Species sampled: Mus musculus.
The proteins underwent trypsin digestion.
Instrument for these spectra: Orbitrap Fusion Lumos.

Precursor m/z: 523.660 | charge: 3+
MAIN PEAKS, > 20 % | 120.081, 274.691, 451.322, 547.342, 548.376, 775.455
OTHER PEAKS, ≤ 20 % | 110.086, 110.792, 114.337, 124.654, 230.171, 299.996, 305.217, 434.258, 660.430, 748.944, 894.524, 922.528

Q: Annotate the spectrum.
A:
451.322,y1
548.376,y2
274.691,y2++
434.258,b1
547.342,b2
660.430,b3
775.455,b4
922.528,b5
894.524,a5
120.081,immonium F
305.217,cleaved tag

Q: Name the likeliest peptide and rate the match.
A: (+304.21)-ELLDFVPK(+304.21)
Est. probability: 0.99

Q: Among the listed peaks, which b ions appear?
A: b1, b2, b3, b4 and b5.

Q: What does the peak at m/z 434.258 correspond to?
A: For m/z 434.258, the assignment is b1: the first residue (E), charge 1+.

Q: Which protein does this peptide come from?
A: Ankyrin-1 (Ank1, Q02357), residues 838 to 845.

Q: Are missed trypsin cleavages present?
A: No, none.